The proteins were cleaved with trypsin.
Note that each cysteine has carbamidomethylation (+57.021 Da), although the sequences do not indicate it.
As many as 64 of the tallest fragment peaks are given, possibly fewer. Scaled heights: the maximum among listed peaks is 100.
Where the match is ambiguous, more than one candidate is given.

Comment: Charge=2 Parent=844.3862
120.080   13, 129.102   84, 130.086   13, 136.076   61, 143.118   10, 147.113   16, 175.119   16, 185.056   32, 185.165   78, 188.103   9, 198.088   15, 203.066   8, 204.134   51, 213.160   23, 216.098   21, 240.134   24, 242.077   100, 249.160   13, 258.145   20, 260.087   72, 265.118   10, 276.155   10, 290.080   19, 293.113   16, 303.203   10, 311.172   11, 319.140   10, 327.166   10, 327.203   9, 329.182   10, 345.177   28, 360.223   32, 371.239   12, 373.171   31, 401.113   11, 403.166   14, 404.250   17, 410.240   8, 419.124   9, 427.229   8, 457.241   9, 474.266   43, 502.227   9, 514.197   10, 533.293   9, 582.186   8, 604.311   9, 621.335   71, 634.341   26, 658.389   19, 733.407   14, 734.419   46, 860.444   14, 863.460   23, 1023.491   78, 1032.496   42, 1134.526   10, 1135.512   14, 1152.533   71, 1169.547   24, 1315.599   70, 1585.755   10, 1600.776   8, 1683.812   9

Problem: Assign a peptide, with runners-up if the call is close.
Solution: DSGLYECEIFNGVGK
Chance of being right: 99%
Other contenders: n/a

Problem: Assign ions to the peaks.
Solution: imm. F at 120.080, y(1)-H2O at 129.102, y(1)-NH3 at 130.086, imm. Y at 136.076, y(1) at 147.113, b(2)-H2O at 185.056, b(2) at 203.066, y(2) at 204.134, internal-SGL-H2O at 240.134, b(3)-H2O at 242.077, internal-SGL at 258.145, b(3) at 260.087, internal-YE-CO at 265.118, internal-EC at 290.080, internal-YE at 293.113, y(3) at 303.203, internal-FNG at 319.140, a(4) at 345.177, y(4) at 360.223, b(4) at 373.171, internal-ECE-H2O at 401.113, internal-CEI at 403.166, internal-ECE at 419.124, y(5)-NH3 at 457.241, y(5) at 474.266, internal-YECE at 582.186, y(6)-NH3 at 604.311, y(6) at 621.335, y(7) at 734.419, y(8) at 863.460, y(9) at 1023.491, y(10)-H2O at 1134.526, y(10)-NH3 at 1135.512, y(10) at 1152.533, y(11) at 1315.599
Probably co-isolated: LVNTLQADADRLEDELVTEKEK (3+), giving b(2) at 213.160, y(2) at 276.155, b(3) at 327.203, y(3) at 404.250, y(4) at 533.293, y(5) at 634.341, y(6) at 733.407, b(15) at 1683.812